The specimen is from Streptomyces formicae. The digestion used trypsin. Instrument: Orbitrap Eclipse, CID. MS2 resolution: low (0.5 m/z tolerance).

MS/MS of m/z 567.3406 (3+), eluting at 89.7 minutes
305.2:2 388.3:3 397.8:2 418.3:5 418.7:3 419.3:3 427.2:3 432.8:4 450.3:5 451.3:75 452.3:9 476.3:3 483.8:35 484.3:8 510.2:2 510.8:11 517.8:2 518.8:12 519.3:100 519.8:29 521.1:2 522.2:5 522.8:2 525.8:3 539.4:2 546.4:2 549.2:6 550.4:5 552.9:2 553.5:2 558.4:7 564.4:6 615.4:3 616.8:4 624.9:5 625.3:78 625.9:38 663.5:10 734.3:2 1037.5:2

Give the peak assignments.
y1 +K(tmtpro) at 451.3 | y2 +L at 564.4 | y3 +V at 663.5 | b2 +(tmtpro)-GC(cam) at 522.2 | b5++ +PSF at 427.2 | b6++ +L at 483.8 | b7 +A at 1037.5 | b7++ at 519.3 | b9++ +VL at 625.3 | y2-H2O at 546.4 | b5-H2O++ at 418.3 | y1 isotope at 452.3

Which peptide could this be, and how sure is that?
(tmtpro)-GC(cam)PSFLAVLK(tmtpro) - near certain, 99%